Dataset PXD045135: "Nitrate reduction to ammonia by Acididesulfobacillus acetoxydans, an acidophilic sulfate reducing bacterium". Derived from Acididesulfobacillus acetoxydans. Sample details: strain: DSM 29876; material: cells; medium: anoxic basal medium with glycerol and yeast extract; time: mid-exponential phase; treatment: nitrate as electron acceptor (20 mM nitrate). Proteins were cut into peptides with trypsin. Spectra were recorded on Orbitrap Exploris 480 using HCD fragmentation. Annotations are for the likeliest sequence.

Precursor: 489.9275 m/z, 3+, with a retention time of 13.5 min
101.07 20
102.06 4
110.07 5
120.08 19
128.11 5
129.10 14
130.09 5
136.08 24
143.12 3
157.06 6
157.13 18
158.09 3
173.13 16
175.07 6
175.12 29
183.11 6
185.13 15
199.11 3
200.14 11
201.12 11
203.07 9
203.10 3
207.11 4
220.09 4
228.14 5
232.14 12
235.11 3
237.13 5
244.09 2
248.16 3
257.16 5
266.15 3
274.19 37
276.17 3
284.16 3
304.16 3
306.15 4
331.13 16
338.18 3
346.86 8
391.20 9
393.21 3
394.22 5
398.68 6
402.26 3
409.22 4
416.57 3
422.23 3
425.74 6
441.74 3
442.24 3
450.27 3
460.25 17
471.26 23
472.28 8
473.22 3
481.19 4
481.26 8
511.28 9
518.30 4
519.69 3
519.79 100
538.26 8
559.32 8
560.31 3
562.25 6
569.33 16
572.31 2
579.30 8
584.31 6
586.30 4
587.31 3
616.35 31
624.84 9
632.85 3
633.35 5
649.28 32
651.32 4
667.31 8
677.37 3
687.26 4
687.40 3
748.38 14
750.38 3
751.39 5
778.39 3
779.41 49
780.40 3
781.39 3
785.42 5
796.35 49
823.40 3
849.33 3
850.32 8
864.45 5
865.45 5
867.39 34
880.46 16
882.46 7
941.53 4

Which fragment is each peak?
y1 +R 175.12
y3 +AR 402.26
y4^2 +E 266.15
y8 941.53
y8^2 471.26
y9^2 +P 519.79
y10^2 +V 569.33
y11^2 +Q 633.35
b2 +SD 203.07
b3 +Q 331.13
y1-NH3 158.09
y9-NH3^2 511.28
y11-NH3^2 624.84
a2 175.07
immonium Q 101.07
immonium E 102.06

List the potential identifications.
SDQVPPEIAEARR (confidence 0.99)
Probable co-eluting peptide: VTYGVGVER/2 at m/z 490.27, with b2 201.12, y2 304.16, y4 460.25, y5 559.32, y6 616.35, y7 779.41, y8 880.46